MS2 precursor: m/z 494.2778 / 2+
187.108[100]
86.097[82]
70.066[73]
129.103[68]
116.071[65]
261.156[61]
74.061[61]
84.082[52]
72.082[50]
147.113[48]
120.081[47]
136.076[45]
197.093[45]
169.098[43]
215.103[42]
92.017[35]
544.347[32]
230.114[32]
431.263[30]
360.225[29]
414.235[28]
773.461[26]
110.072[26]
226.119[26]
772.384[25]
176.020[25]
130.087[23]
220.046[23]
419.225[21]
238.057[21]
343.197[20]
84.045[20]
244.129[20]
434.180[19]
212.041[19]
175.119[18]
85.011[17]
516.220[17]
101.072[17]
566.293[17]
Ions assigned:
147.113 → y1 +K
261.156 → y2 +N
360.225 → y3 +V
431.263 → y4 +A
544.347 → y5 +L
215.103 → b2 +[Acetyl]-TA
129.103 → y1-H2O
130.087 → y1-NH3
244.129 → y2-NH3
343.197 → y3-NH3
414.235 → y4-NH3
197.093 → b2-H2O
116.071 → a1
187.108 → a2
230.114 → TQ internal
72.082 → V immonium
74.061 → T immonium
84.045 → Q-NH3 immonium
84.082 → K-NH3 immonium
86.097 → L/I immonium
101.072 → Q immonium
Interpretation: [Acetyl]-TATQLAVNK (high, 85%)
Mods: acetylation on the N-terminus
Molecular formula: C42H74N12O15
Calculated monoisotopic mass: 986.5397 Da
Explained intensity: 63%
Bonds covered: 6 of 8
Protein: T-complex protein 1 subunit eta (Cct7, P80313)
Protein positions: 127-135
Measured neutral mass: 986.541 Da
Order not fixed by the main ion series: T1-A2, T3-Q4

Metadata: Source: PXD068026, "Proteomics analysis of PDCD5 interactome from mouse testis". The sample comes from Mus musculus. The study identifies proteins that interact with PDCD5 in mouse testis. PDCD5 was immunoprecipitated from wild type mouse testis and the co-purified proteins were identified by LC-MS/MS. Sample conditions: material: testis; genotype: wild type; extract: PDCD5 immunoprecipitate. Proteins were subjected to digestion with trypsin. Data were collected on Q Exactive Plus. Fragment peaks have been charge-reduced to 1+ wherever their charge could be determined.